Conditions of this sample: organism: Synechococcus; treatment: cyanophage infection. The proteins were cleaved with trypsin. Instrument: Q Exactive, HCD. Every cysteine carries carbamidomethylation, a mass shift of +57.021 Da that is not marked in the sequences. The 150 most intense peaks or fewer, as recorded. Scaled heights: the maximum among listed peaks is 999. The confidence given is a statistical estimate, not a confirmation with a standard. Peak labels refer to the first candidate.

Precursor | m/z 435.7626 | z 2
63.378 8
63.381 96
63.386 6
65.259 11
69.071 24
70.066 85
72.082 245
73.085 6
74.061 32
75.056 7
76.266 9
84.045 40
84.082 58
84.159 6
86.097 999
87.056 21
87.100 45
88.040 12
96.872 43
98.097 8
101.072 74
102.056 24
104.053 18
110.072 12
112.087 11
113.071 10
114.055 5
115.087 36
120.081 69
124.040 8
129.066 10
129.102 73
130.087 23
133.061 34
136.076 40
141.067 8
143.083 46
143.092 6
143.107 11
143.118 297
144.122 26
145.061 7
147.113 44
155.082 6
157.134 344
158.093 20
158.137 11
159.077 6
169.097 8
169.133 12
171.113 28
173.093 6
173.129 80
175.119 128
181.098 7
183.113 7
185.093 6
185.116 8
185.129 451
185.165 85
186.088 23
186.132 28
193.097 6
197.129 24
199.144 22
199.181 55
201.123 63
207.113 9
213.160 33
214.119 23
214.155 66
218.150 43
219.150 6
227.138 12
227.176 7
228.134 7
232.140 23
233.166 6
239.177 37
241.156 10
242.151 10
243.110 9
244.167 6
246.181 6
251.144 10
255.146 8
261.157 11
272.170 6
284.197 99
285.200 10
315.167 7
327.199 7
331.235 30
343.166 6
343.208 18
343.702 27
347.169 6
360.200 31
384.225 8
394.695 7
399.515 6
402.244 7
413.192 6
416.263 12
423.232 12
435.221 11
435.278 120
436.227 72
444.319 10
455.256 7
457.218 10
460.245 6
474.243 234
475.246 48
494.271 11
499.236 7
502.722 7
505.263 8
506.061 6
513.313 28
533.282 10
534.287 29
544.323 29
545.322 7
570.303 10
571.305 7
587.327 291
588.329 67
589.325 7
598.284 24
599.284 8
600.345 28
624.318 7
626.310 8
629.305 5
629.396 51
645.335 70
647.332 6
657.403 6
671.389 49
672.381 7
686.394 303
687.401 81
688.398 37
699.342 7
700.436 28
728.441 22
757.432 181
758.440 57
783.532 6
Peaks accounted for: 175.12 [y1] | 232.14 [y2] | 360.20 [y3] | 474.24 [y4] | 587.33 [y5] | 686.39 [y6] | 343.70 [y6^2] | 757.43 [y7] | 185.13 [b2] | 284.20 [b3] | 158.09 [y1-NH3] | 457.22 [y4-NH3] | 570.30 [y5-NH3] | 157.13 [a2] | 143.12 [AV-CO internal] | 171.11 [AV internal] | 185.17 [VL-CO internal] | 186.09 [QG internal] | 213.16 [VL internal] | 228.13 [LN internal] | 243.11 [NQ internal] | 72.08 [imm V] | 84.05 [imm Q-NH3] | 86.10 [imm L/I] | 87.06 [imm N] | 101.07 [imm Q] | 112.09 [imm R-NH3] | 73.09 [imm V 13C] | 87.10 [imm L/I 13C] | 144.12 [AV-CO internal 13C] | 158.14 [a2 13C] | 186.13 [b2 13C] | 285.20 [b3 13C] | 475.25 [y4 13C] | 571.31 [y5-NH3 13C] | 588.33 [y5 13C] | 687.40 [y6 13C] | 688.40 [y6 13C2] | 758.44 [y7 13C]
Interpretation: IAVLNQGR
Estimated confidence: 0.99
Molecular formula: C37H67N13O11
Monoisotopic mass: 869.5083 Da
Explained intensity: 66%
Bond coverage: 7 of 7
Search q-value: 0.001
Residues the ladder does not order: none